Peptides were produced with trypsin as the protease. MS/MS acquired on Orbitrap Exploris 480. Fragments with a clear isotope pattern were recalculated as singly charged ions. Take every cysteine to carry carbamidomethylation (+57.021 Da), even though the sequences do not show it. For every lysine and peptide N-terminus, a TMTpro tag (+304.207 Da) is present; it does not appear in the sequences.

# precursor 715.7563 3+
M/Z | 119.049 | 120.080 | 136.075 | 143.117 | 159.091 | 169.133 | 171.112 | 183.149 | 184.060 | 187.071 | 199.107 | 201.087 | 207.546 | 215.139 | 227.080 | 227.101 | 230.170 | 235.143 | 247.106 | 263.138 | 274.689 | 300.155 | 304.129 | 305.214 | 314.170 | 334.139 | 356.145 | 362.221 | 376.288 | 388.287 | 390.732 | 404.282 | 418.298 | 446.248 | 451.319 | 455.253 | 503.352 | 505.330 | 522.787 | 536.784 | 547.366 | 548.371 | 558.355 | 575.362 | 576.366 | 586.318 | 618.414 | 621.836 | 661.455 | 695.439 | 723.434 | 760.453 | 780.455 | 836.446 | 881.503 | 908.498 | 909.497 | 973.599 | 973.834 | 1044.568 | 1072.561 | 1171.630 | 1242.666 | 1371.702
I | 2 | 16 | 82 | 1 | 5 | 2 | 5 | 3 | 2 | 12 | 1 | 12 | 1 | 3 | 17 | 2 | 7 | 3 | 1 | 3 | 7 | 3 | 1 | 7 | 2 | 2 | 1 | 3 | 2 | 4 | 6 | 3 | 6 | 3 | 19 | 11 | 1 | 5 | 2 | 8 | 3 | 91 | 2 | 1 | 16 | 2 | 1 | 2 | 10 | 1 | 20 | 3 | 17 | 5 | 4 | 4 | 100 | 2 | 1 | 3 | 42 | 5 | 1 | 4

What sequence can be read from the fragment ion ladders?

Taking the precursor at m/z 715.7563 with its charge of 3+, we get a neutral mass of 2144.247 Da.

From a start of water plus a proton (19.018), the y ions read from the C-terminal end:
y1 451.319: +432.301 = K(+304.21)
y2 548.371: +97.052 = P
y3 661.455: +113.084 = L/I
From the end of the y ladder to the whole peptide (MH+): 1483.80 = residues left unassigned

The b ions, taken from the N-terminus, build up from a proton (1.007):
b1 418.298: +417.291 = L/I with the terminal +304.21
b2 505.330: +87.032 = S
b3 576.366: +71.036 = A
b4 723.434: +147.068 = F
b5 780.455: +57.021 = G
b6 909.497: +129.042 = E
b7 1072.561: +163.064 = Y
b8 1171.630: +99.069 = V
b9 1242.666: +71.036 = A
b10 1371.702: +129.036 = E

Across the two ladders, b 1371.702 to the complement of y 661.455: 113.10 = L/I

Calculated mass 2144.238 Da; matched peptide LSAFGEYVAEILPK. These steps cannot tell L from I.

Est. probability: 99%
Matched peaks:
b6	909.50
y2	548.37
imm(Y)	136.08
b7	1072.56
b4	723.43
y1	451.32
b5	780.46
imm(F)	120.08
b3	576.37
GE internal	187.07
AE internal	201.09
y3	661.46
cleaved tag	305.21
y2^2+	274.69
b1	418.30
VA internal	171.11
b2	505.33
b8	1171.63
a6	881.50
b10	1371.70
YV internal	263.14
a7	1044.57
VAE internal	300.16
YV-CO internal	235.14
FGE internal	334.14
b3-H2O	558.36
AEI internal	314.17
b9	1242.67
VA-CO internal	143.12
a4	695.44